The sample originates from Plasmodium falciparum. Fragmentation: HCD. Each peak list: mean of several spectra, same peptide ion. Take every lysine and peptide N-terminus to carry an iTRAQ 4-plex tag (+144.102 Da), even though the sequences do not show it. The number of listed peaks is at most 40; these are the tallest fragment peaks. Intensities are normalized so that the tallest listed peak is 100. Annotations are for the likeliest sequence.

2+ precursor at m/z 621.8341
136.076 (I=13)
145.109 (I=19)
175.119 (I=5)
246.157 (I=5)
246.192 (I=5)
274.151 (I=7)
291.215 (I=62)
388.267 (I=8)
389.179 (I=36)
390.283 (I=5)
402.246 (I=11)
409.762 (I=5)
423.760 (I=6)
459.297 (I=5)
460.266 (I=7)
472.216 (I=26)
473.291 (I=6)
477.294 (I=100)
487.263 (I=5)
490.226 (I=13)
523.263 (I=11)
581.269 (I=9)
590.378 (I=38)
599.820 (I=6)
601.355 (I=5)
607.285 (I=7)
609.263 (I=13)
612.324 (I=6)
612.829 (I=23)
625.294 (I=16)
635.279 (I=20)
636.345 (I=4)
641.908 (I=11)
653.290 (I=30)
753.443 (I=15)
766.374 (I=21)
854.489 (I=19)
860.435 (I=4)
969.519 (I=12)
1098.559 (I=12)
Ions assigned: {"y1": 291.215, "y2": 477.294, "y3": 590.378, "y4": 753.443, "y5": 854.489, "y6": 969.519, "b1": 274.151, "b2": 389.179, "b3": 490.226, "b4": 653.290, "b5": 766.374, "y2-NH3": 460.266, "b3-H2O": 472.216, "b4-H2O": 635.279, "a1": 246.157, "a4": 625.294, "precursor-H2O++": 612.829, "imm(Y)": 136.076, "intact tag": 145.109}
First choice: EDTYIWK
Posterior probability: 0.99
PTMs: only the fixed ones
Molecular formula: C53[13C]6H87N11[15N]2O16
Calculated mass: 1241.6536 Da
Bonds covered: 6 of 6
Residues the ladder does not order: none